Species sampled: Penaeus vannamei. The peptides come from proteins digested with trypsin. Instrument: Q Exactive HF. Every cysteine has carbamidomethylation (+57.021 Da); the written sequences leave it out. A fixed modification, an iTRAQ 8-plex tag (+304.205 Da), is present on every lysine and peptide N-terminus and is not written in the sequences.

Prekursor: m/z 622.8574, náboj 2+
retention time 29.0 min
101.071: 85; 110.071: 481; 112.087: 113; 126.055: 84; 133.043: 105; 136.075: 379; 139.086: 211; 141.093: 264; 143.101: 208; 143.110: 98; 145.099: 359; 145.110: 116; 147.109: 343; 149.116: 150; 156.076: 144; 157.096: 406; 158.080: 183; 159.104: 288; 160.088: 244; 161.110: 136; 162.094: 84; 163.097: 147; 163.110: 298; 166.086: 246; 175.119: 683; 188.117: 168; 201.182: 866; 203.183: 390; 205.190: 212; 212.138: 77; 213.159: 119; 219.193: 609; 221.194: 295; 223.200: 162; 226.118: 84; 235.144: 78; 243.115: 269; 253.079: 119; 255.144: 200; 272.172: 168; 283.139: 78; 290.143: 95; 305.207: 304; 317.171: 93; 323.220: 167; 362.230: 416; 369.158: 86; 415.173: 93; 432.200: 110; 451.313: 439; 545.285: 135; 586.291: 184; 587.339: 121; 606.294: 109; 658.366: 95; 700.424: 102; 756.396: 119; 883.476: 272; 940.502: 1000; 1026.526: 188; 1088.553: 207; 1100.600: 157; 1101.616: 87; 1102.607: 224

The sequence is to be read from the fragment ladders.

A precursor at m/z 622.8574 with charge 2+ means a neutral mass of 1243.700 Da.

y ions read from the C-terminal end; the starting point is water plus a proton (19.018):
y1 175.119: +156.101 = R
y2 272.172: +97.053 = P
y3 432.200: +160.028 = C(+57.02)
y4 545.285: +113.085 = L/I
y5 658.366: +113.081 = L/I
y7 883.476: +225.110 = maybe P + Q; order not shown
Spacing between the final y ion and MH+: 361.23 = G with the terminal +304.21

The b series is read from the N-terminus and starts from a proton (1.007):
b1 362.230: +361.223 = G with the terminal +304.21
b3 587.339: +225.109 = maybe P + Q; order not shown
b4 700.424: +113.085 = L/I

Putting the steps together: G<gap 225.109>LLCPR. This is not a full sequence. L is written for L/I.

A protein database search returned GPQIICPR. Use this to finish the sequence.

PQ weighs 225.111, for the gap of 225.109.
The peptide's calculated mass is 1243.701 Da.

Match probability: 0.99
Explained peaks:
| m/z | ion |
|---|---|
| 175.119 | y1 |
| 272.172 | y2 |
| 432.200 | y3 |
| 545.285 | y4 |
| 658.366 | y5 |
| 883.476 | y7 |
| 362.230 | b1 |
| 587.339 | b3 |
| 700.424 | b4 |
| 255.144 | y2-NH3 |
| 415.173 | y3-NH3 |
| 101.071 | imm. Q |
| 112.087 | imm. R-NH3 |
| 133.043 | imm. C(cam) |